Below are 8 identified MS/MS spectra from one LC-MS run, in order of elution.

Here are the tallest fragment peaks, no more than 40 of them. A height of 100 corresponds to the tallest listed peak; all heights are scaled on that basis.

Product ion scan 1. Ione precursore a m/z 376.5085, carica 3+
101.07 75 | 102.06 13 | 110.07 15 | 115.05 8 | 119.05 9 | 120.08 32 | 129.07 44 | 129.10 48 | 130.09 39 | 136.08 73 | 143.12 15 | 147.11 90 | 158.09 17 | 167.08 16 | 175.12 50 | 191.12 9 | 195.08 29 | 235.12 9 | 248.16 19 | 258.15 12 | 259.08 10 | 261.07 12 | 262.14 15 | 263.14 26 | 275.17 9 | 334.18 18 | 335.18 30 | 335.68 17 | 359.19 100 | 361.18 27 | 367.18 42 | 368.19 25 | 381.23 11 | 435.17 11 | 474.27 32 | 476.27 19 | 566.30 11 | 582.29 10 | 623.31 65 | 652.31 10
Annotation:
y1 +K: 147.11
y3 +PH: 381.23
y3(2+): 191.12
y6(2+) +PEQ: 368.19
y1-H2O: 129.10
y1-NH3: 130.09
y6-H2O(2+): 359.19
imm Q: 101.07
imm E: 102.06
imm H: 110.07
imm Y: 136.08
Proposed peptides:
  YGGDPEQPHK, probability 90%
Mods: none
Calculated monoisotopic mass: 1126.5043 Da
Backbone bonds with an ion: 3 of 9
Neutral mass: 1126.504 Da

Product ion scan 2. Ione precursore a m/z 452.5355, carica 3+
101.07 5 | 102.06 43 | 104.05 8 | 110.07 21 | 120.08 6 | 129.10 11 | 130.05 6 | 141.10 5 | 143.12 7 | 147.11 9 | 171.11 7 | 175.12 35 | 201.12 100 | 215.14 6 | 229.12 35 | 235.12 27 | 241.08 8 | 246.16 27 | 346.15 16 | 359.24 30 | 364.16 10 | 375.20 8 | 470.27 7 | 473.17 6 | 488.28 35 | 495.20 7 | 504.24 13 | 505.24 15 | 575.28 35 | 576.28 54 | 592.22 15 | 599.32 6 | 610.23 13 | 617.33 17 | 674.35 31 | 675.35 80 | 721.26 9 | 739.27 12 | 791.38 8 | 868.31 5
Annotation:
y1 +R: 175.12
y2 +A: 246.16
y3 +L: 359.24
y4 +E: 488.28
y5 +E: 617.33
b2 +HP: 235.12
b3 +E: 364.16
b4 +M: 495.20
b5 +D: 610.23
b6 +E: 739.27
b7 +E: 868.31
y4-H2O: 470.27
y5-H2O: 599.32
b3-H2O: 346.15
b5-H2O: 592.22
b6-H2O: 721.26
internal-PEMD: 473.17
imm E: 102.06
imm M: 104.05
imm H: 110.07
Proposed peptides:
  HPEMDEEELAR, probability 99%
Mods: none
Calculated monoisotopic mass: 1354.5823 Da
Backbone bonds with an ion: 9 of 10
From protein: AP-3 complex subunit delta-1 (AP3D1, A0A8V1AAZ3)
Neutral mass: 1354.585 Da

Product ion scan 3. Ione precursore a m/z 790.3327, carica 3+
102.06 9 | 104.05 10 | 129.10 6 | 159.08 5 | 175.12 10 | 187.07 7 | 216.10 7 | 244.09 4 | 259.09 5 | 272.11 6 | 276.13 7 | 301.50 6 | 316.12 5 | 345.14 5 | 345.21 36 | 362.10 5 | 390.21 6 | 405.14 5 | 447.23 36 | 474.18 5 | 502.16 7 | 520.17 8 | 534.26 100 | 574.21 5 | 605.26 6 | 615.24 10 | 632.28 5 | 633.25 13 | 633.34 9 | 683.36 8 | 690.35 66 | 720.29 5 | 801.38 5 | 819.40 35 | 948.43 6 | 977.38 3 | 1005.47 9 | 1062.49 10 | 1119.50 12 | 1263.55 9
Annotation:
y1 +R: 175.12
y3 +SQ: 390.21
y4 +G: 447.23
y5 +S: 534.26
y6 +V: 633.34
y7 +G: 690.35
y8 +E: 819.40
y9 +E: 948.43
y10 +G: 1005.47
y11 +G: 1062.49
y12 +G: 1119.50
y14 +GS: 1263.55
y14(2+): 632.28
b2 +GT: 159.08
b4 +MD: 405.14
b5 +D: 520.17
b6 +I: 633.25
b7 +S: 720.29
b9 +QE: 977.38
y8-H2O: 801.38
b3-H2O: 272.11
b5-H2O: 502.16
b6-H2O: 615.24
a6: 605.26
internal-EG: 187.07
internal-SQ: 216.10
internal-GGE: 244.09
internal-EE: 259.09
internal-EEG: 316.12
internal-SQE: 345.14
internal-MDD: 362.10
imm E: 102.06
imm M: 104.05
Proposed peptides:
  GTMDDISQEEGSGGGEEGVSGSQR, probability 99%
Mods: none
Calculated monoisotopic mass: 2367.9721 Da
Backbone bonds with an ion: 18 of 23
From protein: Structural maintenance of chromosomes protein (SMC1, Q8AWB7)
Neutral mass: 2367.976 Da

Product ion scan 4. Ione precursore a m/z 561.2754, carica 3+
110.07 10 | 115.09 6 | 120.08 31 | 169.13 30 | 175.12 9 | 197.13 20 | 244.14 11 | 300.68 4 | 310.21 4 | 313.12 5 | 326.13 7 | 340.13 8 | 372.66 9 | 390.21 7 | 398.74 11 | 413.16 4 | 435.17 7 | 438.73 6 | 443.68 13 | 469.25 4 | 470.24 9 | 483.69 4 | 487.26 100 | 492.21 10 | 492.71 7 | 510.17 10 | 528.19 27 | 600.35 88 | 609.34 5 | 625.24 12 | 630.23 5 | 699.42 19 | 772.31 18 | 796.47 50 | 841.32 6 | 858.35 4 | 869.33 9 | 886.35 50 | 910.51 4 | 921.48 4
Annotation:
y1 +R: 175.12
y3 +TN: 390.21
y4 +P: 487.26
y4(2+): 244.14
y5 +L: 600.35
y5(2+): 300.68
y6 +V: 699.42
y7 +P: 796.47
y7(2+): 398.74
y8 +N: 910.51
b3 +GMH: 326.13
b4 +S: 413.16
b5 +D: 528.19
b6 +P: 625.24
b6(2+): 313.12
b7 +F: 772.31
b8 +N: 886.35
b8(2+): 443.68
y4-H2O: 469.25
b5-H2O: 510.17
b8-NH3: 869.33
b8-NH3(2+): 435.17
b9-NH3(2+): 483.69
a8: 858.35
internal-PV-CO: 169.13
internal-PV: 197.13
internal-PVL: 310.21
internal-HSD: 340.13
imm H: 110.07
imm F: 120.08
Proposed peptides:
  GMHSDPFNPVLPTNR, probability 99%
Mods: none
Calculated monoisotopic mass: 1680.8042 Da
Backbone bonds with an ion: 11 of 14
From protein: RNA polymerase II-associated protein 3 (RPAP3, Q5ZKQ3)
Neutral mass: 1680.804 Da

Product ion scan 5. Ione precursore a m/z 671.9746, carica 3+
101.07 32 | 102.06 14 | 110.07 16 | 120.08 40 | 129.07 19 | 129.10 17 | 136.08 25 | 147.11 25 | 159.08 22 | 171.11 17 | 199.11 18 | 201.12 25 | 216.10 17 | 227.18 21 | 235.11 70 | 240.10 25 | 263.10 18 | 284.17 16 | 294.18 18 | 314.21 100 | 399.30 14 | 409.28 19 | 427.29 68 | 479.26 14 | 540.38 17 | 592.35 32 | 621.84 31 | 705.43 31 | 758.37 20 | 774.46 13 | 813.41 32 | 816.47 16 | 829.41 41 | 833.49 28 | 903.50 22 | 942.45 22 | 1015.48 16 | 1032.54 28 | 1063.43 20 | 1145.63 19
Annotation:
y1 +K: 147.11
y2 +H: 284.17
y8: 813.41
y9 +E: 942.45
b2 +DF: 263.10
y1-H2O: 129.10
a2: 235.11
imm E: 102.06
imm H: 110.07
imm F: 120.08
imm Y: 136.08
Proposed peptides:
  DFTNYFGNLEGC(cam)GAALHK, probability 90%
Mods: carbamidomethylation on C12
Calculated monoisotopic mass: 2012.9051 Da
Backbone bonds with an ion: 5 of 17
From protein: Zinc finger ZZ-type and EF-hand domain containing 1 (ZZEF1, A0A8V1AB20)
Neutral mass: 2012.902 Da
Likely interfering peptide: EQQWHDEQVQILNAFK [z=3] - y2 294.18, y4 479.26, y5 592.35, y6 705.43, y7 833.49

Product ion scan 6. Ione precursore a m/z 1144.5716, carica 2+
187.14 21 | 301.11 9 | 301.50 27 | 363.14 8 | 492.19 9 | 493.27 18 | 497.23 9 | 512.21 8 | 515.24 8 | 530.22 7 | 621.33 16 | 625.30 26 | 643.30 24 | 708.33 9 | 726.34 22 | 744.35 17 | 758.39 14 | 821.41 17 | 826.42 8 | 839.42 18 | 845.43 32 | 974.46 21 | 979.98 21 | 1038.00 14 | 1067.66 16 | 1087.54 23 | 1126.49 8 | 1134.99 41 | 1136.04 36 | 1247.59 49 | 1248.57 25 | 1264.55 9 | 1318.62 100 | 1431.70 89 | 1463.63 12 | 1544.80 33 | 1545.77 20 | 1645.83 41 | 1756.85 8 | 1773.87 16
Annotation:
y4: 493.27
y5 +Q: 621.33
y6 +H: 758.39
y7 +S: 845.43
y8 +E: 974.46
y9 +I: 1087.54
y10 +C(cam): 1247.59
y11 +A: 1318.62
y12 +I: 1431.70
y13 +I: 1544.80
y14 +T: 1645.83
y15 +Q: 1773.87
y17(2+) +GQ: 979.98
b5: 515.24
b6 +Q: 643.30
b7 +T: 744.35
y15-NH3: 1756.85
b5-H2O: 497.23
b6-H2O: 625.30
b7-H2O: 726.34
b8-H2O: 839.42
a2: 187.14
precursor-NH3(2+): 1136.04
internal-DGQ: 301.11
Proposed peptides:
  TIDGQQTIIAC(cam)IESHQFQAK, probability 99%
Mods: carbamidomethylation on C11
Calculated monoisotopic mass: 2287.1267 Da
Backbone bonds with an ion: 13 of 19
From protein: F-actin-capping protein subunit alpha-2 (CAPZA2, P28497)
Neutral mass: 2287.129 Da

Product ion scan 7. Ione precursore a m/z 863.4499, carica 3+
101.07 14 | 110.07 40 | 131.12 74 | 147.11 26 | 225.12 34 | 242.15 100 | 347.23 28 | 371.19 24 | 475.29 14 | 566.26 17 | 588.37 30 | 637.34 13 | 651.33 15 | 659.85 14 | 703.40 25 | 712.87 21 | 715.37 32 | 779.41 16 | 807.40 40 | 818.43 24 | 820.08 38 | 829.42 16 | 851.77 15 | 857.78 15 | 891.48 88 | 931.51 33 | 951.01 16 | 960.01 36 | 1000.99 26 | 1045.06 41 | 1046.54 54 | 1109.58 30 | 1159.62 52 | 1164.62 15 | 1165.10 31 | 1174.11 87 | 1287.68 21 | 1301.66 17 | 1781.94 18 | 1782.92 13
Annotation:
y1 +K: 147.11
y3 +SI: 347.23
y4 +Q: 475.29
y5 +L: 588.37
y6 +D: 703.40
y7 +D: 818.43
y8 +I: 931.51
y9 +D: 1046.54
y10 +L: 1159.62
y11 +Q: 1287.68
y12(2+) +H: 712.87
y15 +PLF: 1781.94
y15(2+): 891.48
y16(2+) +H: 960.01
y18(2+) +GL: 1045.06
y19(2+) +E: 1109.58
y20(2+) +E: 1174.11
b2 +LQ: 242.15
b3 +E: 371.19
b7: 807.40
b11: 1301.66
b11(2+): 651.33
b12(2+) +Q: 715.37
b14(2+) +LD: 829.42
b17(2+) +IDD: 1000.99
y16-H2O(2+): 951.01
y20-H2O(2+): 1165.10
b2-NH3: 225.12
a7: 779.41
precursor-NH3(3+): 857.78
imm Q: 101.07
imm H: 110.07
Proposed peptides:
  LQEEGLHPLFHQLDIDDLQSIK, probability 99%
Mods: none
Calculated monoisotopic mass: 2587.3282 Da
Backbone bonds with an ion: 16 of 21
Neutral mass: 2587.328 Da

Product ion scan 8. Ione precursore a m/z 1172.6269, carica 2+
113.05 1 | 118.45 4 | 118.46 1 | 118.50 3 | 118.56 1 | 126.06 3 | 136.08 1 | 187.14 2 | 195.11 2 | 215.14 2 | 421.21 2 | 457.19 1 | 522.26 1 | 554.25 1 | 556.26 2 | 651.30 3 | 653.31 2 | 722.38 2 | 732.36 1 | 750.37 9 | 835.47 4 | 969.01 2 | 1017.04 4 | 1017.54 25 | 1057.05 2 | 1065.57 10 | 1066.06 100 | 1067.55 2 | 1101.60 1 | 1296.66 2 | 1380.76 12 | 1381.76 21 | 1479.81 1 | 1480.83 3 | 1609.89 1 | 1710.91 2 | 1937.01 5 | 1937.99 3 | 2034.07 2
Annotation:
y7: 835.47
y12: 1380.76
y18(2+): 1017.04
y19(2+) +P: 1065.57
b2 +TI: 215.14
y19-NH3(2+): 1057.05
a2: 187.14
imm Y: 136.08
Proposed peptides:
  TIPPPETEVPATYIPISVTYR, probability 90%
Mods: none
Calculated monoisotopic mass: 2343.2362 Da
Backbone bonds with an ion: 4 of 20
From protein: BAG cochaperone 3 (BAG3, A0A8V0X9C2)
Neutral mass: 2343.239 Da

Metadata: Sample conditions: organism: Gallus gallus; fraction: high-pH fraction 7. The digesting enzyme was trypsin. Fragmentation by HCD; spectra measured on Q Exactive.